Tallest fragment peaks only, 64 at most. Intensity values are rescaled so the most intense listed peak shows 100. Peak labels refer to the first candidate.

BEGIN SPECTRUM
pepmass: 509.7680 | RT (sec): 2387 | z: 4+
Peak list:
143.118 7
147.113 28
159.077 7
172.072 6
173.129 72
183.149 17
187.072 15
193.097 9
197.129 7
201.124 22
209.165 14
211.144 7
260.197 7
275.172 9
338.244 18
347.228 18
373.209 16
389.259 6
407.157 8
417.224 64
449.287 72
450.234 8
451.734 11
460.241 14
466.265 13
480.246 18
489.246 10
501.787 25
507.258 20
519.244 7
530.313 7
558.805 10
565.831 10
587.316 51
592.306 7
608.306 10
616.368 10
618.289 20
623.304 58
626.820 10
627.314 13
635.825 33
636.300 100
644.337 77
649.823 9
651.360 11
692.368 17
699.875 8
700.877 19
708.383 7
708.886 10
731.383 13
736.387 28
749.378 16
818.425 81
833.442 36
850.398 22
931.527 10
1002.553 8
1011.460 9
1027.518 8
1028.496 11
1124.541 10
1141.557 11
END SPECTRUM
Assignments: 147.11 y1 +K, 260.20 y2 +L, 347.23 y3 +S, 931.53 y8, 466.27 y8^2, 1002.55 y9 +A, 501.79 y9^2, 558.81 y10^2 +N, 587.32 y11^2 +G, 644.34 y12^2 +N, 700.88 y13^2 +L, 450.23 b4, 507.26 b5 +G, 636.30 b6 +E, 749.38 b7 +L, 635.83 y12-17^2, 692.37 y13-17^2, 489.25 b5-18, 618.29 b6-18, 731.38 b7-18, 608.31 a6, 407.16 GYGE internal
Best match: KTGYGELNGNAGEREISLK
Confidence in the match: very strong, 99%
Formula: C86H142N26O31 | Precursor mass error: +4.6 ppm | Bonds covered: 11 of 18 | From protein: FMR1-interacting protein NUFIP2 (NUFIP2, Q7Z417) | Protein's organism: Homo sapiens | Measured neutral mass: 2035.043 Da | Stretches of unproven order: K1-Y4, G12-I16

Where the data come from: This one is from Homo sapiens. The study identifies SUMO-2 target proteins whose SUMOylation changes under replication stress in human cells. U2OS cells expressing His10-SUMO-2 were treated with hydroxyurea for 0, 2 or 24 hours, with parental U2OS cells as purification control, in five biological replicates; a site-specific approach mapped SUMO-2 acceptor lysines. Conditions of this sample: strain: U2OS; extract: His10-SUMO-2 conjugate purification (denaturing). For digestion, trypsin was used. Fragmentation was carried out by HCD.